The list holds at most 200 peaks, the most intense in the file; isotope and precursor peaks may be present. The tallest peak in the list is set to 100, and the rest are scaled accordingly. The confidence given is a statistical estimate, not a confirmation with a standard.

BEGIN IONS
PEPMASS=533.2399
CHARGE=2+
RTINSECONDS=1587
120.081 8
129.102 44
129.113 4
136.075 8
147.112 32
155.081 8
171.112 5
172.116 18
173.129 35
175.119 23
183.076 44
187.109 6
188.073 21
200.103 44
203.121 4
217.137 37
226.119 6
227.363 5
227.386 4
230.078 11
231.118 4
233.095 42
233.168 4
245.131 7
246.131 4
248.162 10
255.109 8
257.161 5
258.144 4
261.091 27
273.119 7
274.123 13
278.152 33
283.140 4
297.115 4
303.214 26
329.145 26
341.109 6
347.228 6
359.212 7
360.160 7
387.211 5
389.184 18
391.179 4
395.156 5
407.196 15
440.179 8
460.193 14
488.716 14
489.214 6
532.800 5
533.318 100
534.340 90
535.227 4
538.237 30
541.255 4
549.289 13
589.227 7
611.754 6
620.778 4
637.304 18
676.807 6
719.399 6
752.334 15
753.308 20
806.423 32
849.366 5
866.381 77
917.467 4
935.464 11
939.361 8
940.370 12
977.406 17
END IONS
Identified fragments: y1 +K = 147.112, y2 +M = 278.152, y3 +E = 407.196, y4 +M = 538.237, y5 +V = 637.304, y6 +D = 752.334, y7 +N = 866.381, b2 +AQ = 200.103, y1-H2O = 129.102, y3-H2O = 389.184, y8-NH3 = 977.406, y8-H2O^2 = 488.716, b2-NH3 = 183.076, b3-NH3 = 297.115, internal-NDV = 329.145, internal-VME = 360.160, y8-H2O^2 13C = 489.214
Ranking:
  AQNDVMEMK (near certain)
Elemental formula: C42H72N12O16S2
Theoretical neutral mass: 1064.4631 Da
Mass error: +2.0 ppm
Explained intensity: 37%
Bonds covered: 7 of 8
Species: Homo sapiens
Observed mass: 1064.465 Da
Order not shown by the fragments: A1-Q2

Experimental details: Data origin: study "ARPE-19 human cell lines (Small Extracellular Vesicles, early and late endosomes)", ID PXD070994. Sampled organism(s): Homo sapiens. Experimental condition: strain: ARPE-19; material: late endosomes; genotype: wild type. The enzyme used for digestion was trypsin. The experiment used Q Exactive HF as its mass spectrometer.